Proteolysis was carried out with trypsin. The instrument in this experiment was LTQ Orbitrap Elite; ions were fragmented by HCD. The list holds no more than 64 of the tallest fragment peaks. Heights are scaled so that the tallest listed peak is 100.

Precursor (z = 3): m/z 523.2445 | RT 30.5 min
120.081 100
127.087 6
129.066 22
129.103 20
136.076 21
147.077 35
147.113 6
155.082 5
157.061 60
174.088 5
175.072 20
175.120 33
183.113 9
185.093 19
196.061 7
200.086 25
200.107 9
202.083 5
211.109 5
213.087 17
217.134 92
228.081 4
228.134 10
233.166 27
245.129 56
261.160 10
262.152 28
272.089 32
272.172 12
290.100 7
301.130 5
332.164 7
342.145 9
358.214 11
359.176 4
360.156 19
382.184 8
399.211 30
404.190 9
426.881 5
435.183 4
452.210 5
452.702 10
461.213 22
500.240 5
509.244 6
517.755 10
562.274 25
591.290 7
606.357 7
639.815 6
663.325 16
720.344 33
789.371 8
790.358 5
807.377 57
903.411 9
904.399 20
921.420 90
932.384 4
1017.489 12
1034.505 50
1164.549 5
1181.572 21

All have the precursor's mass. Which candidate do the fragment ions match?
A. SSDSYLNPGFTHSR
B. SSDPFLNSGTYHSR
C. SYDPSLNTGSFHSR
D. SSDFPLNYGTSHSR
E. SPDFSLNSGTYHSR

B (SSDPFLNSGTYHSR).

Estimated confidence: 99%
Annotated peaks: y1 175.120; y2 262.152; y3 399.211; y3++ 200.107; y4 562.274; y5 663.325; y5++ 332.164; y6 720.344; y7 807.377; y7++ 404.190; y8 921.420; y8++ 461.213; y9 1034.505; y9++ 517.755; y10 1181.572; y10++ 591.290; y11++ 639.815; y11+++ 426.881; b2 175.072; b3 290.100; y3-NH3 382.184; y7-H2O 789.371; y8-H2O 903.411; y8-NH3 904.399; y8-H2O++ 452.210; y8-NH3++ 452.702; y9-NH3++ 509.244; y10-NH3 1164.549; b2-H2O 157.061; b3-H2O 272.089; a2 147.077; internal NS-CO 174.088; internal DP-CO 185.093; internal NS 202.083; internal DP 213.087; internal PF-CO 217.134; internal LN 228.134; internal FL-CO 233.166; internal PF 245.129; internal FL 261.160; internal YH 301.130; internal PFL 358.214; internal DPF 360.156; Imm-F 120.081; Imm-Y 136.076